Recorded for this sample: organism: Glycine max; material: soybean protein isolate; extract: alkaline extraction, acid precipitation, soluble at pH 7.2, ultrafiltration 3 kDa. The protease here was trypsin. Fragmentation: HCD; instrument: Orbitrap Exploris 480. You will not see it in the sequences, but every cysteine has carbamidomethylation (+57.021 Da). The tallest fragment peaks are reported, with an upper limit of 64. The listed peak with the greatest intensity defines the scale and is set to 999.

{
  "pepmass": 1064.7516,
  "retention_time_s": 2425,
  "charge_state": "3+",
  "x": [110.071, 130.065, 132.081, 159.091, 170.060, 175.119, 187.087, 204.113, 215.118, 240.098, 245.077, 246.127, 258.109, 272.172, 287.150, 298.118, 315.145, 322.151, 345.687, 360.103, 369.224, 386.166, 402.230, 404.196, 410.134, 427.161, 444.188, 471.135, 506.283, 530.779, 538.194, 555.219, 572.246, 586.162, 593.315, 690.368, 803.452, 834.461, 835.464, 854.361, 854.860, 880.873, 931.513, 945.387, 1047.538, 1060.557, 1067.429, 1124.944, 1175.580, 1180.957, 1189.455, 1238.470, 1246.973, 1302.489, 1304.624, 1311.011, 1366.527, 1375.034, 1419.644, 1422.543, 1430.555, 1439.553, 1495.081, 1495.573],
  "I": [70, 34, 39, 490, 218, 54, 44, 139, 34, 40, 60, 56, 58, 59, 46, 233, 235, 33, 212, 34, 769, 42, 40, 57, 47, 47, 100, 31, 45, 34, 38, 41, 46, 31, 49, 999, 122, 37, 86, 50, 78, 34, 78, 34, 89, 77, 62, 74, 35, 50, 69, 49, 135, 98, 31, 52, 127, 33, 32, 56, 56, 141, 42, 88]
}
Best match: WQEQQDEDEDED(-h2o)EDDEDEQIPSHPPR
Est. probability: 30%
Also possible: WQEQQDEDEDEDE(-h2o)DDEDEQIPSHPPR (25%); WQEQQDEDEDEDED(-h2o)DEDEQIPSHPPR (25%)
Too few site-determining ions to place the modification firmly.
Precursor neutral mass: 3191.233 Da
Marked peaks (top candidate): 690.37 is y6, 369.22 is y3, 159.09 is immonium W, 315.15 is b2, 298.12 is b2-NH3, 345.69 is y6++, 1439.55 is y24++, 1246.97 is y21++, 1366.53 is y23-NH3++, 803.45 is y7, 444.19 is b3, 1302.49 is y22-NH3++, 1495.57 is y25-NH3++ 13C, 931.51 is y8, 1060.56 is y9, 1124.94 is y19++, 110.07 is immonium H, 1189.46 is y20++, 1067.43 is y18++, 245.08 is DE internal, 272.17 is y2, 258.11 is QE internal, 1430.56 is y24-H2O++, 175.12 is y1, 1311.01 is y22++, 1180.96 is y20-NH3++, 1238.47 is y21-NH3++, 593.32 is y5, 427.16 is b3-NH3, 572.25 is b4, 287.15 is a2, 506.28 is y4, 386.17 is QEQ internal, 1495.08 is y25-NH3++, 555.22 is b4-NH3, 402.23 is y7++, 240.10 is QE-H2O internal, 1175.58 is y10, 945.39 is y16++, 530.78 is y9++, 360.10 is DED internal, 880.87 is y15++, 1375.03 is y23++, 322.15 is PSH internal, 1419.64 is y12, 1304.62 is y11, 471.14 is EDED(-h2o) internal